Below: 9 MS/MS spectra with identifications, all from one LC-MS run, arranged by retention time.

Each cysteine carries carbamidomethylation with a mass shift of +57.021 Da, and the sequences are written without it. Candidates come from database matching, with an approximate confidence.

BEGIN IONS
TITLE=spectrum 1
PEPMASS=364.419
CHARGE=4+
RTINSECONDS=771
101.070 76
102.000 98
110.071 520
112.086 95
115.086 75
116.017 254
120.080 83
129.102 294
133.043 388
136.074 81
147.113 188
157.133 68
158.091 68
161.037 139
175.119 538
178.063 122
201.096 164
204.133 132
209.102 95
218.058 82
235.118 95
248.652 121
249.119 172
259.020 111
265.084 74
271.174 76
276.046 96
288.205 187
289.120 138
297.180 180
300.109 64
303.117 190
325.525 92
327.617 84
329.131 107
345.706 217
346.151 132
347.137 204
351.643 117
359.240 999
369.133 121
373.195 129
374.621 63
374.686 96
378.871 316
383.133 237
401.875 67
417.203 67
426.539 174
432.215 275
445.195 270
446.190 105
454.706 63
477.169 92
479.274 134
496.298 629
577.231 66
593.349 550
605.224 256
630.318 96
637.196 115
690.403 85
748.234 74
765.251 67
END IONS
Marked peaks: 101.07 = Q immonium, 110.07 = H immonium, 112.09 = R-NH3 immonium, 133.04 = a1, 158.09 = y1-NH3, 175.12 = y1, 209.10 = int HA, 235.12 = int PH, 248.65 = y4^2+, 271.17 = y2-NH3, 288.21 = y2, 297.18 = y5^2+, 325.53 = y8^3+, 345.71 = y6^2+, 359.24 = y3, 374.62 = b5-NH3^2+, 378.87 = y9^3+, 383.13 = b5^2+, 432.22 = y10^3+, 445.20 = int CRQ, 477.17 = int CCR, 479.27 = y4-NH3, 496.30 = y4, 593.35 = y5, 605.22 = int CCRQ, 637.20 = b4, 690.40 = y6, 748.23 = b5-NH3, 765.25 = b5
First choice: CCCRQPPHALR
ID confidence: 99%
Chemical formula: C57H95N23O16S3
Bonds covered: 10 of 10

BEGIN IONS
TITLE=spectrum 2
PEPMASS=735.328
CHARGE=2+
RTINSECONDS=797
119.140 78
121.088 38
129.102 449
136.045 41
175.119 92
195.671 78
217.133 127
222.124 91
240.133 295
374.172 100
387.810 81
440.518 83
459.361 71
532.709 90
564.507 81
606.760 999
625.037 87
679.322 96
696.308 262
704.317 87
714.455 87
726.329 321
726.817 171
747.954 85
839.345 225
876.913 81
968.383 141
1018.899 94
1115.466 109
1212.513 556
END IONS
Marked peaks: 129.10 = y1-H2O, 240.13 = b2-H2O, 374.17 = int PFE, 606.76 = y9^2+, 679.32 = y5, 726.33 = parent-H2O^2+, 726.82 = parent-NH3^2+, 839.35 = y6, 968.38 = y7, 1115.47 = y8, 1212.51 = y9
First choice: EKPFECSECRK
ID confidence: 99%
Chemical formula: C60H96N18O21S2
Bonds covered: 5 of 10

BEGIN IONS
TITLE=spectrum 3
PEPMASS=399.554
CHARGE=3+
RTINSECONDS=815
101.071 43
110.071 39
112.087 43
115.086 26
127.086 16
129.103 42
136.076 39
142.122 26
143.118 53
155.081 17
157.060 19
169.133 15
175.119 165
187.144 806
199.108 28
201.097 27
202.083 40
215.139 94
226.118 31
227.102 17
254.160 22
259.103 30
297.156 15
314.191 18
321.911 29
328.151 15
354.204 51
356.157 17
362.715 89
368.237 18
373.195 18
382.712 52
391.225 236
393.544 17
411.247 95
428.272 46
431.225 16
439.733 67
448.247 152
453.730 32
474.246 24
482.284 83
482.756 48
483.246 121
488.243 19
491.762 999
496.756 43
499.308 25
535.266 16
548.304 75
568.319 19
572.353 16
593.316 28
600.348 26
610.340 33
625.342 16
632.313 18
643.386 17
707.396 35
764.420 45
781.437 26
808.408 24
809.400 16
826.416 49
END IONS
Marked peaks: 101.07 = Q immonium, 112.09 = R-NH3 immonium, 127.09 = int GP-CO, 155.08 = int GP, 175.12 = y1, 187.14 = a2, 202.08 = int SN, 215.14 = b2, 226.12 = int PQ, 254.16 = int PR, 259.10 = int SNG, 297.16 = int PQA, 314.19 = y5^2+, 354.20 = y6-NH3^2+, 356.16 = int SNGP, 362.72 = y6^2+, 382.71 = y7-NH3^2+, 391.23 = y7^2+, 411.25 = y3-NH3, 428.27 = y3, 439.73 = y8-NH3^2+, 448.25 = y8^2+, 482.28 = y4-NH3, 482.76 = y9-H2O^2+, 483.25 = y9-NH3^2+, 491.76 = y9^2+, 499.31 = y4, 548.30 = y10^2+, 610.34 = y5-NH3, 707.40 = y6-NH3, 764.42 = y7-NH3, 781.44 = y7
First choice: TLSNGPQAPRR
ID confidence: 99%
Chemical formula: C49H85N19O16
Bonds covered: 9 of 10

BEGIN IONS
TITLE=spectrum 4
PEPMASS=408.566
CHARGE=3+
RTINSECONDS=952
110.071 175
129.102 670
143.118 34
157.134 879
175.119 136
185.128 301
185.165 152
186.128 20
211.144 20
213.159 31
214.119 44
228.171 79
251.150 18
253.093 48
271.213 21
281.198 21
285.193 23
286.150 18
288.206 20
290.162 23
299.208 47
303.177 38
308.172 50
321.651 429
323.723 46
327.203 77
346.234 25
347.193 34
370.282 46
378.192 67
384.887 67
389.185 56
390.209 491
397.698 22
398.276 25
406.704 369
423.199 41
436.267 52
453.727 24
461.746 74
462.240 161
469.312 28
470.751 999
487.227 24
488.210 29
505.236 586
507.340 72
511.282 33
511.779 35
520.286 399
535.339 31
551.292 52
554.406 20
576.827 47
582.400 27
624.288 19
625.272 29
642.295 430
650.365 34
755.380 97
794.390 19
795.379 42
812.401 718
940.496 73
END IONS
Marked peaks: 110.07 = H immonium, 157.13 = a2, 175.12 = y1, 185.13 = b2, 185.17 = int LV-CO, 213.16 = int LV, 228.17 = int VK, 251.15 = int LH, 253.09 = int HD, 285.19 = int VKG, 286.15 = y2-NH3, 299.21 = int KGL, 303.18 = y2, 308.17 = int GLH, 321.65 = y5^2+, 347.19 = y9^3+, 378.19 = y6^2+, 384.89 = y10^3+, 390.21 = y3, 397.70 = y7-H2O^2+, 398.28 = int LVKG, 406.70 = y7^2+, 423.20 = int GLHD, 436.27 = int KGLH, 461.75 = y8-H2O^2+, 462.24 = y8-NH3^2+, 469.31 = b5, 470.75 = y8^2+, 487.23 = y4-H2O, 488.21 = y4-NH3, 505.24 = y4, 511.28 = y9-H2O^2+, 520.29 = y9^2+, 554.41 = a6, 576.83 = y10^2+, 582.40 = b6, 624.29 = y5-H2O, 625.27 = y5-NH3, 642.30 = y5, 755.38 = y6, 794.39 = y7-H2O, 795.38 = y7-NH3, 812.40 = y7, 940.50 = y8
First choice: ALVKGLHDSQR
ID confidence: 99%
Chemical formula: C52H90N18O16
Bonds covered: 10 of 10

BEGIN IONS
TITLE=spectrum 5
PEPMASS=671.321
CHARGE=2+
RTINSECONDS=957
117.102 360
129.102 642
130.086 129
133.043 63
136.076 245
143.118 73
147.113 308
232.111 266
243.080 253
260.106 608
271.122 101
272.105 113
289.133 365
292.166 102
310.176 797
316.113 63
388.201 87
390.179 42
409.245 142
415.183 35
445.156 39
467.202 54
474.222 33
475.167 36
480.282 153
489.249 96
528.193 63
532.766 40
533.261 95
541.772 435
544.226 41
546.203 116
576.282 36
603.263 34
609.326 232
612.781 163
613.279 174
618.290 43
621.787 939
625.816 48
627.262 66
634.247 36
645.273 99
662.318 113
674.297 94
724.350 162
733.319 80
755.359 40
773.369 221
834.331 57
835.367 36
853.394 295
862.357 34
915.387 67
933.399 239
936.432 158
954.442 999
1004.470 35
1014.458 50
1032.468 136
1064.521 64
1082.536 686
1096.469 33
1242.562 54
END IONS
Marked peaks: 129.10 = y1-H2O, 130.09 = y1-NH3, 133.04 = C(cam) immonium, 136.08 = Y immonium, 147.11 = y1, 232.11 = a2, 260.11 = b2, 289.13 = int CK, 292.17 = y2-H2O, 310.18 = y2, 316.11 = int DEA, 388.20 = b3, 390.18 = int CKT, 409.25 = y3, 415.18 = int DEAV, 445.16 = int EDEA, 467.20 = b8^2+, 474.22 = int KTED, 475.17 = int TEDE, 480.28 = y4, 489.25 = b4, 532.77 = y9-H2O^2+, 533.26 = y9-NH3^2+, 541.77 = y9^2+, 609.33 = y5, 612.78 = y10-H2O^2+, 613.28 = y10-NH3^2+, 618.29 = b5, 621.79 = y10^2+, 662.32 = parent-H2O^2+, 724.35 = y6, 733.32 = b6, 853.39 = y7, 862.36 = b7, 915.39 = b8-H2O, 933.40 = b8, 936.43 = y8-H2O, 954.44 = y8, 1004.47 = a9, 1014.46 = b9-H2O, 1032.47 = b9, 1064.52 = y9-H2O, 1082.54 = y9, 1242.56 = y10
First choice: VCKTEDEAVYK
ID confidence: 99%
Chemical formula: C57H92N14O21S
Bonds covered: 10 of 10

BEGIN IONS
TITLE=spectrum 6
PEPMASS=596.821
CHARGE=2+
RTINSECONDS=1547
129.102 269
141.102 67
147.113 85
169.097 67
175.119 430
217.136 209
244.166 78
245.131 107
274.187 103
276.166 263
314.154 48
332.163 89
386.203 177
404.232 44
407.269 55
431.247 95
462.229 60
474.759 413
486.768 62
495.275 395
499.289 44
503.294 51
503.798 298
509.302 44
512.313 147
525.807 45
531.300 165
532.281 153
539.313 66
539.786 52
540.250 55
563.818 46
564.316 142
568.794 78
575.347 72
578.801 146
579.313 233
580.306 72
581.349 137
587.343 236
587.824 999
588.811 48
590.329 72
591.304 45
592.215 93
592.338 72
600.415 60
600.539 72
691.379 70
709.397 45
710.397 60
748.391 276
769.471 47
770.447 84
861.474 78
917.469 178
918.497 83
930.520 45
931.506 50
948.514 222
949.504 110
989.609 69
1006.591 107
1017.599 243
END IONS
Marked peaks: 175.12 = y1, 217.14 = a2, 245.13 = b2, 276.17 = y2, 314.15 = b3-H2O, 332.16 = b3, 431.25 = y8^2+, 462.23 = y4, 474.76 = y9^2+, 531.30 = y10^2+, 587.82 = parent-H2O^2+, 590.33 = y5, 691.38 = y6, 748.39 = y7, 861.47 = y8, 917.47 = b9, 948.51 = y9
First choice: MLSLGTKADTR
ID confidence: 99%
Chemical formula: C49H89N15O17S
Bonds covered: 9 of 10

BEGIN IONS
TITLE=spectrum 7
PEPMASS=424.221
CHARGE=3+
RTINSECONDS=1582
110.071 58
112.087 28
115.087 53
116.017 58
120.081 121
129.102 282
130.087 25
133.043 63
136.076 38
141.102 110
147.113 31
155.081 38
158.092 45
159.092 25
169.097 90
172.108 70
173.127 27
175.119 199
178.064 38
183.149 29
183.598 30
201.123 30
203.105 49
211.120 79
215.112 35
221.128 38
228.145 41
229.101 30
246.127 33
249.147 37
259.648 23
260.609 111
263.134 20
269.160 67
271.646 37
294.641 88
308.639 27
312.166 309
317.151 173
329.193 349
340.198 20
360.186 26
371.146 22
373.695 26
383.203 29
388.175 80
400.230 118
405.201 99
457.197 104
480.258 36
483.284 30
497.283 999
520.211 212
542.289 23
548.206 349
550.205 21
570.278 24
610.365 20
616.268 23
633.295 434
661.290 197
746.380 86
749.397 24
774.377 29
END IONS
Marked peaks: 112.09 = R-NH3 immonium, 133.04 = C(cam) immonium, 141.10 = int PA-CO, 155.08 = int PG, 158.09 = y1-NH3, 169.10 = int PA, 175.12 = y1, 211.12 = b2-NH3, 215.11 = y2-NH3, 228.15 = b2, 249.15 = y5^2+, 312.17 = y3-NH3, 329.19 = y3, 371.15 = b3-NH3, 383.20 = y4-NH3, 388.18 = b3, 400.23 = y4, 480.26 = y5-NH3, 497.28 = y5, 520.21 = a4, 548.21 = b4, 610.37 = y6, 633.30 = a5, 661.29 = b5, 746.38 = a6, 774.38 = b6
First choice: ARCCLLPAPGR
ID confidence: 99%
Chemical formula: C52H91N19O14S2
Bonds covered: 8 of 10

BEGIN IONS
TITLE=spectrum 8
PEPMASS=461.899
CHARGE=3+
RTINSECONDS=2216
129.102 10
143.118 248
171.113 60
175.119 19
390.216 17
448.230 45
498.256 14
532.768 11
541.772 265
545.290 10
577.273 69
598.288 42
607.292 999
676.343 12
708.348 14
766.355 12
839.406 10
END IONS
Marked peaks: 143.12 = a2, 171.11 = b2, 175.12 = y1, 448.23 = y3, 498.26 = y7^2+, 532.77 = y8-H2O^2+, 541.77 = y8^2+, 545.29 = b5, 577.27 = y4, 598.29 = y9-H2O^2+, 607.29 = y9^2+, 676.34 = y5, 708.35 = b6, 839.41 = y6
First choice: GLMSRYVESWR
ID confidence: 99%
Chemical formula: C61H94N18O17S
Bonds covered: 8 of 10

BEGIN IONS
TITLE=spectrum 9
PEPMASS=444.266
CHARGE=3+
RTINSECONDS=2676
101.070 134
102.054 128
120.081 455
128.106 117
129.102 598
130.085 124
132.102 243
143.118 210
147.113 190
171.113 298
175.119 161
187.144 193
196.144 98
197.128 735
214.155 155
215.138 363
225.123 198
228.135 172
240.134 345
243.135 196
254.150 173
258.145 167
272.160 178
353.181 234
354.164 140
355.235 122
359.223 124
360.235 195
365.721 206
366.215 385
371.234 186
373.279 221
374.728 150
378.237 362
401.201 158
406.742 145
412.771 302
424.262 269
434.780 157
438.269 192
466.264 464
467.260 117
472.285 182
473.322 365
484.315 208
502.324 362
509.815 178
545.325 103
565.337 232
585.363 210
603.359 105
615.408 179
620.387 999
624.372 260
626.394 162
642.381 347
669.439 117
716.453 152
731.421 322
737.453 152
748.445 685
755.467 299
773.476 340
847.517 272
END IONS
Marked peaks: 101.07 = a1, 102.05 = E immonium, 120.08 = F immonium, 129.10 = y1-H2O, 130.09 = y1-NH3, 147.11 = y1, 214.16 = a2, 215.14 = int LE-CO, 225.12 = b2-NH3, 228.14 = int VQ, 243.14 = int LE, 353.18 = b3-H2O, 354.16 = b3-NH3, 360.24 = y3, 366.22 = y6-NH3^2+, 374.73 = y6^2+, 424.26 = y7^2+, 438.27 = parent-H2O^3+, 466.26 = b4-H2O, 472.29 = y8-NH3^2+, 473.32 = y4, 545.33 = y9^2+, 565.34 = b5-H2O, 603.36 = y5-NH3, 620.39 = y5, 731.42 = y6-NH3, 748.45 = y6, 847.52 = y7
First choice: QLEIVQFIRGK
ID confidence: 99%
Chemical formula: C61H103N17O16
Bonds covered: 7 of 10

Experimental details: Experimental condition: run type: standard. Fragment ions were generated by HCD. Sample: chemically synthesised peptides.